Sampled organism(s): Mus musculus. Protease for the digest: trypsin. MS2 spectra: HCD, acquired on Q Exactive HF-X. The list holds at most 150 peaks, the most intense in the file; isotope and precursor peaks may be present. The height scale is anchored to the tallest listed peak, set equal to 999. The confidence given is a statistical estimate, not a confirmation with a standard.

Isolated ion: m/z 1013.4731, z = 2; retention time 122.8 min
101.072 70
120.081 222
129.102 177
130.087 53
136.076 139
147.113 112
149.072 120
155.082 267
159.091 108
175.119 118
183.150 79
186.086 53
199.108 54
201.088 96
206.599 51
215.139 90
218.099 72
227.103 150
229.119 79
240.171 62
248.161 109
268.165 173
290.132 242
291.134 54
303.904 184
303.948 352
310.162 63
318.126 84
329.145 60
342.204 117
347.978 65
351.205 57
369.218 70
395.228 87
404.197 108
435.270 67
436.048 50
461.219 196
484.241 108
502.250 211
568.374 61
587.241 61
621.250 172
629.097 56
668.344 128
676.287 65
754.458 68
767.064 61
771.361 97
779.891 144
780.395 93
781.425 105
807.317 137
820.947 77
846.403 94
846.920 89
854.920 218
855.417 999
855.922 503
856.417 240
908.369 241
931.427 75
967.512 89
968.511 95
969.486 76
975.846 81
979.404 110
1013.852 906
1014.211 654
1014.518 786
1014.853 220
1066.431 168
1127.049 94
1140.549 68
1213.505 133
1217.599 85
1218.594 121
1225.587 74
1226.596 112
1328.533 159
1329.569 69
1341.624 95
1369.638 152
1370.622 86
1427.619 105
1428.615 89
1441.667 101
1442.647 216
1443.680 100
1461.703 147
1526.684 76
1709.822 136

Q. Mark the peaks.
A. 147.113 y1 +K; 248.161 y2 +T; 395.228 y3 +F; 668.344 y5 +C[+57.0215]L; 781.425 y6 +L; 967.512 y7 +W; 1225.587 y9 +EE; 1441.667 y11 +TD; 854.920 y14^2 +PGI; 318.126 b2 +WM; 129.102 y1-H2O; 130.087 y1-NH3; 846.403 y14-NH3^2; 290.132 a2; 120.081 Imm-F; 159.091 Imm-W; 291.134 a2+i; 968.511 y7+i

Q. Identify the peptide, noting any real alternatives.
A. WMPGITDEEWLC[+57.0215]LFTK (prob. 99%)
Likely co-fragmented peptide: EAFQEALAAAGDKLVVVDFSATWC[+57.0215]GPC[+57.0215]K/3 at m/z 1014.16, with 201.088 b2; 404.197 y3; 461.219 y4; 621.250 y5; 1213.505 y10; 1328.533 y11; 1526.684 y13